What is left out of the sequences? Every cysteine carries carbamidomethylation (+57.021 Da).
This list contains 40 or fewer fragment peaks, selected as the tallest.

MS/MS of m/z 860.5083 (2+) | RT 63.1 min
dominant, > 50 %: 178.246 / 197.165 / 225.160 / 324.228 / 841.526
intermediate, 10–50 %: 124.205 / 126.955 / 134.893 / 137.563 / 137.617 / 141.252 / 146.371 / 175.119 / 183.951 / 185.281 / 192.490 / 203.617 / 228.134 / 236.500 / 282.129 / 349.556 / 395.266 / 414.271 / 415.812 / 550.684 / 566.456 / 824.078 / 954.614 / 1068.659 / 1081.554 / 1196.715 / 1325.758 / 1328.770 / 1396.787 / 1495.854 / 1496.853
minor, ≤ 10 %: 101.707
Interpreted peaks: 225.16 (b_2); 197.17 (a_2); 324.23 (b_3); 841.53 (y_8); 1396.79 (y_13); 1196.72 (y_11); 1325.76 (y_12); 1496.85 (y_14 13C); 954.61 (y_9); 1068.66 (y_10); 175.12 (y_1); 1495.85 (y_14); 395.27 (b_4); 228.13 (int. NL)
Sequence: [Delta:H(2)C(2)]-VVVAEQNLGQLAALLR 85%
Modifications: an acetaldehyde adduct on the N-terminus
Theoretical neutral mass: 1719.0043 Da
Error: -1.3 ppm
Intensity explained: 59%
Cleavages seen: 8 of 15
Neutral mass: 1719.002 Da
Stretches of unproven order: V1-V2, G9-L15

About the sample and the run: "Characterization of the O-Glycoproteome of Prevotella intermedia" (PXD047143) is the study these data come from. Species: Prevotella intermedia ATCC 25611 = DSM 20706. Peptides were generated by digestion with trypsin. Tandem mass spectra were obtained on Orbitrap Fusion Lumos by means of HCD fragmentation.